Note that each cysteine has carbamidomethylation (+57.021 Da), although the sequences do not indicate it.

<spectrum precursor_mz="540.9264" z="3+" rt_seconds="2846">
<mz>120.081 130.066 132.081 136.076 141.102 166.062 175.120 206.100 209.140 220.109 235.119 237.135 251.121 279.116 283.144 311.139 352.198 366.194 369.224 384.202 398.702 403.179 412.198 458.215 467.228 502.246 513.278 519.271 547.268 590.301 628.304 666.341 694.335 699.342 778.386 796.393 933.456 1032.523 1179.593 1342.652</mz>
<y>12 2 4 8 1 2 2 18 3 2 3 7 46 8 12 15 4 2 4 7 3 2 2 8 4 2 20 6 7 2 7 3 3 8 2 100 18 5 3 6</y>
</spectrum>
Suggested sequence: MFYFVHPADGSPPR
Conf.: near certain, 99%
Calculated monoisotopic mass: 1619.7555 Da
Error: +1.2 ppm
Explained intensity: 85%
Bonds covered: 10 of 13
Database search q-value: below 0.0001
Source protein: Importin N-terminal domain-containing protein (SMACR_02502, A0A8S8ZG42)
Matched peaks: 120.08 imm F, 136.08 imm Y, 175.12 y1+, 209.14 internal VH-CO, 235.12 internal HP, 237.14 internal VH, 251.12 a2+, 279.12 b2+, 283.14 internal FY-CO, 311.14 internal FY, 352.20 y3-NH3+, 369.22 y3+, 384.20 internal FVH, 398.70 y8++, 467.23 y9++, 513.28 y5+, 547.27 internal YFVH, 590.30 y11++, 628.30 y6+, 699.34 y7+, 778.39 y8-H2O+, 796.39 y8+, 933.46 y9+, 1032.52 y10+, 1179.59 y11+, 1342.65 y12+

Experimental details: Origin (species): Sordaria macrospora. Cleavage enzyme: trypsin.